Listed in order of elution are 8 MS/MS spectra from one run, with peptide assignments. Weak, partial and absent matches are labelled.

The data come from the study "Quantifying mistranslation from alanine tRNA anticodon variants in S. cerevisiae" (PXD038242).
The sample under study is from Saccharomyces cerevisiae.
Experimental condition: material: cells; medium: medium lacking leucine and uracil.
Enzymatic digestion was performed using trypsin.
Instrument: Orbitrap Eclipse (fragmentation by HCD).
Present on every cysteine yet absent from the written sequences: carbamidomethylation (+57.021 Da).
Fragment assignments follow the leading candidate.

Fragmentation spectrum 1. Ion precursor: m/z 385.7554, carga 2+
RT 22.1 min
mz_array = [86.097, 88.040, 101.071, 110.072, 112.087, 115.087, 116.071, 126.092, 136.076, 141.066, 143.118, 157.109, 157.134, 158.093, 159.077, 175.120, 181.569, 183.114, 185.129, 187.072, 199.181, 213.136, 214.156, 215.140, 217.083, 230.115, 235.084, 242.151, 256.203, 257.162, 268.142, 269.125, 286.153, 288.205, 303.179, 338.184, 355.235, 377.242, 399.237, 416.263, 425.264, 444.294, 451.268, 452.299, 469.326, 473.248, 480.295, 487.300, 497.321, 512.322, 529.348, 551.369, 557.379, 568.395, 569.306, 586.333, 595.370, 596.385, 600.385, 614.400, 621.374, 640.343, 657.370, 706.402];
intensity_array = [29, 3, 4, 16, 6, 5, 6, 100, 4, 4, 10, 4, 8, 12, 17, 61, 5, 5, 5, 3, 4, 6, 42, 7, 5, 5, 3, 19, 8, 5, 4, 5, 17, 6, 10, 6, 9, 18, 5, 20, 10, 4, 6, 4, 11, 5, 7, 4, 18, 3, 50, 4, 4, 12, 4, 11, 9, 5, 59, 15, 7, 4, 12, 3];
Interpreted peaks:
175.120: y1
444.294: y4
557.379: y5
614.400: y6
497.321: b5
596.385: b6
157.109: y1-18
158.093: y1-17
257.162: y2-17
480.295: b5-17
469.326: a5
568.395: a6
377.242: precursor-17^2
86.097: imm(L/I)
112.087: imm(R-17)
Leading candidate: RGLGLVR
Estimated probability: 90%
Other possibilities: none found
Chemical formula: C33H63N13O8
Mass error: +5.2 ppm
Matched intensity: 27%

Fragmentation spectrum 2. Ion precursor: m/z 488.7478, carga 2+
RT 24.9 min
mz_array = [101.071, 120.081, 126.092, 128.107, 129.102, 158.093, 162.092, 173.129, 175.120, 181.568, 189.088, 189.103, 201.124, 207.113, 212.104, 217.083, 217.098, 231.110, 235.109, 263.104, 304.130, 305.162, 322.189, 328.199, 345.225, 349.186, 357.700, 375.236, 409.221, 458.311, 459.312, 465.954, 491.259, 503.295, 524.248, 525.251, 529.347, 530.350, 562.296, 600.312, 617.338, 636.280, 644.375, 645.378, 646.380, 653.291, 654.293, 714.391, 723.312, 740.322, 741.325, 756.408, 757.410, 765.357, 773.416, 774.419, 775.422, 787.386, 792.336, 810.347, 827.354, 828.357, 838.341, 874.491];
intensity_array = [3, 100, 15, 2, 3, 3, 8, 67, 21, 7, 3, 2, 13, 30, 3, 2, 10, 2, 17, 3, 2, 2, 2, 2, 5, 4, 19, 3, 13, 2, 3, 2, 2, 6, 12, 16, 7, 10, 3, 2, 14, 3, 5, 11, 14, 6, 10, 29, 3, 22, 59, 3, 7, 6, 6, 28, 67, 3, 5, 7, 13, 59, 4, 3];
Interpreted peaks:
175.120: y1
375.236: y3
503.295: y4
617.338: y5
714.391: y6
357.700: y6^2
263.104: b2
158.093: y1-17
600.312: y5-17
349.186: y6-17^2
235.109: a2
101.071: imm(Q)
120.081: imm(F)
Leading candidate: FDPNQSIR
Estimated probability: 85%
Other possibilities: none found
Chemical formula: C42H65N13O14
Mass error: +3.7 ppm
Matched intensity: 27%

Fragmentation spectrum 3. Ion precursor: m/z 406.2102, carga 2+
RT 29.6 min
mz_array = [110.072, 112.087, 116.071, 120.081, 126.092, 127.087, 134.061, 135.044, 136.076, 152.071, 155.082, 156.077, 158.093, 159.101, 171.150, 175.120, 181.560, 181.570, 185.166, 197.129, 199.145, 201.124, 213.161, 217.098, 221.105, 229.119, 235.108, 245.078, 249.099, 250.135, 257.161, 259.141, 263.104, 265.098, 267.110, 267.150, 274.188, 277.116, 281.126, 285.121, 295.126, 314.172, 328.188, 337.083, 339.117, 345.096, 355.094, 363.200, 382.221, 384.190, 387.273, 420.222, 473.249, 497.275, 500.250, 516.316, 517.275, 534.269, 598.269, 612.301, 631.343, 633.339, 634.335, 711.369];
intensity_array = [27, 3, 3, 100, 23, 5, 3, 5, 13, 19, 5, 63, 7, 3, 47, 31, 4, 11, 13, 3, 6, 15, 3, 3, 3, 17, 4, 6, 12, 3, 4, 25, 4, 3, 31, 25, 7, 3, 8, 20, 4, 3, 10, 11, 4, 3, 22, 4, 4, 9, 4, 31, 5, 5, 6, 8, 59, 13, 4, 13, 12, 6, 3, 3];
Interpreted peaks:
175.120: y1
363.200: y3
420.222: y4
517.275: y5
259.141: y5^2
158.093: y1-17
500.250: y5-17
250.135: y5-18^2
267.150: a2
112.087: imm(R-17)
120.081: imm(F)
Leading candidate: FFPGTSR
Estimated probability: 55%
Other possibilities: none found

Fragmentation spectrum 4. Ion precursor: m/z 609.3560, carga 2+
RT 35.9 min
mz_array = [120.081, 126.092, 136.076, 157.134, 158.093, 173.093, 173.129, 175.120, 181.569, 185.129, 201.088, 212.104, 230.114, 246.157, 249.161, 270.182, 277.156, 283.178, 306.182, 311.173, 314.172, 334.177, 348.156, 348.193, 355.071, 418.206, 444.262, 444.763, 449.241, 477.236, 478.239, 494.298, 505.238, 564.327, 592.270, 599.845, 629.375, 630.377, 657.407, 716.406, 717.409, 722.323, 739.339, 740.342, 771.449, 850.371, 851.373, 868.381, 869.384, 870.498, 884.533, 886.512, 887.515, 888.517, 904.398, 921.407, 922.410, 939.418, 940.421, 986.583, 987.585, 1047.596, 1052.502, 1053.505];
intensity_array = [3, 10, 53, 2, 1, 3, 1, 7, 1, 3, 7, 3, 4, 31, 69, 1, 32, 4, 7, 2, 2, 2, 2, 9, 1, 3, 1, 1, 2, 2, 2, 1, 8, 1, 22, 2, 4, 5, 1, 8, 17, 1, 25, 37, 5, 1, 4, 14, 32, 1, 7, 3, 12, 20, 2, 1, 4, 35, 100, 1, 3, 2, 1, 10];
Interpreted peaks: no ion series assigned
Leading candidate: no peptide assigned

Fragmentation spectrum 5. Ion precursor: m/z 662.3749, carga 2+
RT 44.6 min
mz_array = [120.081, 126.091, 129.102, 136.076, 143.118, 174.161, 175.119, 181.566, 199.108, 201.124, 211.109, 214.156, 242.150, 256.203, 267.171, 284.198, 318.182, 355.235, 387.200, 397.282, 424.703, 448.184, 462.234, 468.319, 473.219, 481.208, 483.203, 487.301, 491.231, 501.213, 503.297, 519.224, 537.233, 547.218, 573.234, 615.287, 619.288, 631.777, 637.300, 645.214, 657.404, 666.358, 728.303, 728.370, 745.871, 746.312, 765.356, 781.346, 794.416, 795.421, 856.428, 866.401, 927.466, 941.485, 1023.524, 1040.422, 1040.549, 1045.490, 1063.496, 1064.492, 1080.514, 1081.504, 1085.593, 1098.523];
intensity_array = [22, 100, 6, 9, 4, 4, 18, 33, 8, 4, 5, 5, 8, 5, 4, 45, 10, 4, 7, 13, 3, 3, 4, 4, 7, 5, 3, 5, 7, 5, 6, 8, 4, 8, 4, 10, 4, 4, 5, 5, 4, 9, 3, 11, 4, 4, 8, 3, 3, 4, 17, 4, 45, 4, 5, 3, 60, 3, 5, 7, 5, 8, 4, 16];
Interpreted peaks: no ion series assigned
Leading candidate: unidentified

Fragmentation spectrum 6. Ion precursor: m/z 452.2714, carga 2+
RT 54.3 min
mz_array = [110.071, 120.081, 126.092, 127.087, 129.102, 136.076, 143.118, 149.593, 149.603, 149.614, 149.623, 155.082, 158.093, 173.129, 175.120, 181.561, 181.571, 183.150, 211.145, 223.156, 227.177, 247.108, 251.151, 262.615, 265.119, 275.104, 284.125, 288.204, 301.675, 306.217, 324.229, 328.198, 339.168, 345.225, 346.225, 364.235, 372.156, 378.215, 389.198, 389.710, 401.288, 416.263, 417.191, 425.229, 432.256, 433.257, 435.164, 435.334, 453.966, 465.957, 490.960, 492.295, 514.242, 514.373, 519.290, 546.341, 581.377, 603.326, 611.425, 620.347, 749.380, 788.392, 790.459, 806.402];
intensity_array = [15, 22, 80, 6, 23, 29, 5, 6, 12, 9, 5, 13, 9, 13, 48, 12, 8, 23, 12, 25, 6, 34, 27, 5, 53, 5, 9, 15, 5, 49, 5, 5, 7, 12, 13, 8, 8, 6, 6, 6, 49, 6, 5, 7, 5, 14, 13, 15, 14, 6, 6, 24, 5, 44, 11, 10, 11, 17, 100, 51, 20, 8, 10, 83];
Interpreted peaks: no ion series assigned
Leading candidate: no confident match

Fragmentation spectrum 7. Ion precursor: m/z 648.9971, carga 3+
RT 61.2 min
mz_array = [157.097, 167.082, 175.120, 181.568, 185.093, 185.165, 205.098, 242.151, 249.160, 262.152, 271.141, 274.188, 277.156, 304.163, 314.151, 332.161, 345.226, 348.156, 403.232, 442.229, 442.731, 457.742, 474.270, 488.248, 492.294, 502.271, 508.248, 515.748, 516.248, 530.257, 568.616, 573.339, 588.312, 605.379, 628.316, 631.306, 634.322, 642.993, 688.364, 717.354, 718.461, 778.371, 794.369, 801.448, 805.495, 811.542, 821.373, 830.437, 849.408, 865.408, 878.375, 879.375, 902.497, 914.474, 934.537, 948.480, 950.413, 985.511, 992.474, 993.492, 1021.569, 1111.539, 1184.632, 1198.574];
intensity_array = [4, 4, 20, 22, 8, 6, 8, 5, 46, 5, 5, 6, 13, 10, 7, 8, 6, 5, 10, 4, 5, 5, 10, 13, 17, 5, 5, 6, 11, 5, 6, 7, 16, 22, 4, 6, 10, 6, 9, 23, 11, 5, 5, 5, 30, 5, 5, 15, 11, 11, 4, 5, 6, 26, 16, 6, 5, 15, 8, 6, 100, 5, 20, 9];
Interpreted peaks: no ion series assigned
Leading candidate: unassigned

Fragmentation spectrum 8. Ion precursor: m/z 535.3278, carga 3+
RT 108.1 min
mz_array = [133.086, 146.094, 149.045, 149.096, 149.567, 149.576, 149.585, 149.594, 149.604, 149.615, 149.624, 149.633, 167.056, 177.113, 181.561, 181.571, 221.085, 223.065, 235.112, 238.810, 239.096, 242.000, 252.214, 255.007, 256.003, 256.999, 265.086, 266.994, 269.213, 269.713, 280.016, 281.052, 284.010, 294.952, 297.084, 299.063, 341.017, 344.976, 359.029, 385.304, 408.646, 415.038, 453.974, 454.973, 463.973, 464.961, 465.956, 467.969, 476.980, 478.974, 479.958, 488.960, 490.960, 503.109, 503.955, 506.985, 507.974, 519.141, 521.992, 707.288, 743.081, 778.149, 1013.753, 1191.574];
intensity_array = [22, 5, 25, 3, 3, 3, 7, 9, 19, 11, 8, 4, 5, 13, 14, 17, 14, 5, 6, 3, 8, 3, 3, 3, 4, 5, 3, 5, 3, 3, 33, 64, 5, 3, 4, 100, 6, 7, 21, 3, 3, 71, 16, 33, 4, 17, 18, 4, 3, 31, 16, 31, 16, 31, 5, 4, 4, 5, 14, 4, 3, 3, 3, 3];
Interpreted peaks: no ion series assigned
Leading candidate: no reliable match